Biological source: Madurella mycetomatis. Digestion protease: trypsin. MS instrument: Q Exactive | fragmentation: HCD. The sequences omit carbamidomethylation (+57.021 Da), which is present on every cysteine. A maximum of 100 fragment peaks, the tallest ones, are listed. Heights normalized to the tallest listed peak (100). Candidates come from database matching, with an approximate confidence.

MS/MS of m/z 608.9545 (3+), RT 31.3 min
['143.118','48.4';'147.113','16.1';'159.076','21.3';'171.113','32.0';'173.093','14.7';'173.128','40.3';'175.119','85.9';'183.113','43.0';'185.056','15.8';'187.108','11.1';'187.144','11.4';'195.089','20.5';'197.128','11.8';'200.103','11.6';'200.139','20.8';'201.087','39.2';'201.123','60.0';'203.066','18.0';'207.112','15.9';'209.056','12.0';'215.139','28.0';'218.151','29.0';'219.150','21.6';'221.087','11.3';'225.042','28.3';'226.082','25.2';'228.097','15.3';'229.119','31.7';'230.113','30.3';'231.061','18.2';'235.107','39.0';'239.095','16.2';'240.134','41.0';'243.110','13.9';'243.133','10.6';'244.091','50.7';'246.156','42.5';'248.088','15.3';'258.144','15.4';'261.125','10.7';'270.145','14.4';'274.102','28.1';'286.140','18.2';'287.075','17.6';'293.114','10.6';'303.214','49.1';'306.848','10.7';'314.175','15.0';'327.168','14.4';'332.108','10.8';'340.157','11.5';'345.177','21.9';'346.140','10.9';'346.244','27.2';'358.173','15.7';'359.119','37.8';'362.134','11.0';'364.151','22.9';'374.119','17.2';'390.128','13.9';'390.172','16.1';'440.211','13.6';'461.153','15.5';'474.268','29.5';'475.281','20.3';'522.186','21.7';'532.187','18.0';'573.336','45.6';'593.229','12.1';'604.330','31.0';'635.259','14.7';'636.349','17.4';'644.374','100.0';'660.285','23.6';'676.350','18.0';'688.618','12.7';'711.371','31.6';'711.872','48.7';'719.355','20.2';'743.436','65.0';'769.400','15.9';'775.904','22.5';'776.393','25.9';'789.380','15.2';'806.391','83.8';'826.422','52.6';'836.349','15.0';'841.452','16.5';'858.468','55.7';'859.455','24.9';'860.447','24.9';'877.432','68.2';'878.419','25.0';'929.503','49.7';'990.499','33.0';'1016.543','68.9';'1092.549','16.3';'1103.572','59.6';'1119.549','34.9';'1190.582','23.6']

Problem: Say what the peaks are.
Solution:
ion	m/z
y1	147.113
y2	218.151
y3	346.244
y4	475.281
y5	604.330
y6	719.355
y7	806.391
y8	877.432
y9	990.499
y10	1119.549
y11	1190.582
b2	229.119
b5	635.259
y2-H2O	200.139
a2	201.123

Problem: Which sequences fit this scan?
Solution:
1) LDDQYAELASDEEKAK: secure
Probable second peptide in the scan: ISSADVAVVEAR [z=2] - y1 175.119, y2 246.156, y4 474.268, y5 573.336, y6 644.374, y7 743.436, y8 858.468, y9 929.503, y11 1103.572